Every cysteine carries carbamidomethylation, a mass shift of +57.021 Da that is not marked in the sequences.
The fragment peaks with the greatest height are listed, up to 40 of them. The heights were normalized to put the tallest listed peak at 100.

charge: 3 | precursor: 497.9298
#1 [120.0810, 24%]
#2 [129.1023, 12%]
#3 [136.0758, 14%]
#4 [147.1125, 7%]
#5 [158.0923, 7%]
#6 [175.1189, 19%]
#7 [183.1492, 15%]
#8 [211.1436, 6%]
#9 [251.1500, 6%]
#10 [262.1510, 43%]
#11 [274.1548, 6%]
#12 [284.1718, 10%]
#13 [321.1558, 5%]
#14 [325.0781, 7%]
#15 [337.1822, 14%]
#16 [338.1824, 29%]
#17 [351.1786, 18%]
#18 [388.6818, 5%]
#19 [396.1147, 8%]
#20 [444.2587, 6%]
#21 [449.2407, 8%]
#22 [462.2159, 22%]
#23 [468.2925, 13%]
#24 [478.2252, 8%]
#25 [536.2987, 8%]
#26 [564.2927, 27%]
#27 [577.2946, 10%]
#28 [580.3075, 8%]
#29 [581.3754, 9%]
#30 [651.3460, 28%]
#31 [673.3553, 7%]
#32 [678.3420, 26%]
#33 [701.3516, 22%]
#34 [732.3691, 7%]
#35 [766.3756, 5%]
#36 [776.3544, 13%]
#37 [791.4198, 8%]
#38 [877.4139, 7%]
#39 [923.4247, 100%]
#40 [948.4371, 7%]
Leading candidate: RPFYHLTVTDSR
Reliability: good, 90%
Chemical formula: C67H102N20O19; Calculated mass: 1490.7630 Da; Precursor mass error: +3.1 ppm; Explained intensity: 41%; Measured neutral mass: 1490.768 Da; Residues the ladder does not order: R1-Y4, T9-D10
Peaks accounted for: 175.1189 -> y1 | 262.1510 -> y2 | 478.2252 -> y4 | 577.2946 -> y5 | 678.3420 -> y6 | 791.4198 -> y7 | 564.2927 -> b4 | 701.3516 -> b5 | 351.1786 -> b5++ | 158.0923 -> y1-NH3 | 449.2407 -> b7-H2O++ | 536.2987 -> a4 | 673.3553 -> a5 | 120.0810 -> immonium F | 136.0758 -> immonium Y

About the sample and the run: The protease used was trypsin. How were the spectra acquired? On Q Exactive Plus, using HCD.